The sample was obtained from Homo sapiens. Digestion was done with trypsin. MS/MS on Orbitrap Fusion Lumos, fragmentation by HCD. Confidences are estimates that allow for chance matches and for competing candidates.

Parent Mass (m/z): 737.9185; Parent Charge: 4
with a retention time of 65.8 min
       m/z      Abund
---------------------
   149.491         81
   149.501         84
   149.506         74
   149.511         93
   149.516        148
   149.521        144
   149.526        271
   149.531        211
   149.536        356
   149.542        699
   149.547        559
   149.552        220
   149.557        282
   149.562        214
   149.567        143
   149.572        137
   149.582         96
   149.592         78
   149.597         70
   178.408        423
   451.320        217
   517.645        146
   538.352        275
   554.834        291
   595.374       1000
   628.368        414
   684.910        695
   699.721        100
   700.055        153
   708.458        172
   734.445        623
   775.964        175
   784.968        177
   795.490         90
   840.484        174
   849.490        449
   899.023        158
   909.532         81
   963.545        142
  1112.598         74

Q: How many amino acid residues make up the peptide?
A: The peptide has 20 residues.

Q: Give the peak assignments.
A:
| m/z | ion |
|---|---|
| 451.320 | y1+ |
| 538.352 | y2+ |
| 595.374 | y3+ |
| 708.458 | y4+ |
| 795.490 | y5+ |
| 909.532 | y7+ |
| 554.834 | b5++ |
| 628.368 | b6++ |
| 684.910 | b7++ |
| 734.445 | b8++ |
| 784.968 | b9++ |
| 849.490 | b10++ |
| 899.023 | b11++ |
| 963.545 | b12++ |
| 775.964 | b9-H2O++ |
| 840.484 | b10-H2O++ |
| 1112.598 | b16-NH3++ |

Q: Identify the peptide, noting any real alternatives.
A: (tmtpro)-QK(tmtpro)GADFLVTEVENGGSLGSK(tmtpro)
How sure: confident

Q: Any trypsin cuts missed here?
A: 1, after K2.

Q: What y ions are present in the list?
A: y1, y2, y3, y4, y5 and y7.